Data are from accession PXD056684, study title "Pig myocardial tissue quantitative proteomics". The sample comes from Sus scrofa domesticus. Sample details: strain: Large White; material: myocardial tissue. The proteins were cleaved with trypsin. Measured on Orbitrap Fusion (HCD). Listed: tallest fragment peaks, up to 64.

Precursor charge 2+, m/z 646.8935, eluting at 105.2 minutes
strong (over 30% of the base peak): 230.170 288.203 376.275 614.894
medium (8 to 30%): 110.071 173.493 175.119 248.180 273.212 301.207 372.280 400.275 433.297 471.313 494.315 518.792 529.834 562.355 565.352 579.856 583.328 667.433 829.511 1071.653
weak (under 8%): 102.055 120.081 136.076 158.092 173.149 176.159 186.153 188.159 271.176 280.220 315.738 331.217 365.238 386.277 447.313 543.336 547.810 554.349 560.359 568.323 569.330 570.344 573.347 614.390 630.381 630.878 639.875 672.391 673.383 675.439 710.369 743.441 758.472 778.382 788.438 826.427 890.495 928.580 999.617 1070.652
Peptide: [+229.1629]-AVAM[+15.9949]LWK[+229.1629]
Confidence: 0.99
Not ruled out: n/a
Modified residues: a TMT 6/10/11-plex tag on the N-terminus, oxidation on M4 and a TMT 6/10/11-plex tag on K7
Calculated mass: 1291.7728 Da
Explained intensity: 45%
Measured neutral mass: 1291.772 Da
Order taken from the database: none
Annotation: cleaved tag = 230.170, a1 = 273.212, b1 = 301.207, a2 = 372.280, y1 = 376.275, b2 = 400.275, b3 = 471.313, b4-64 = 554.349, y2 = 562.355, precursor-64^2 = 614.894, b5-64 = 667.433, y3 = 675.439, y4-64 = 758.472, y5-64 = 829.511, y6-64 = 928.580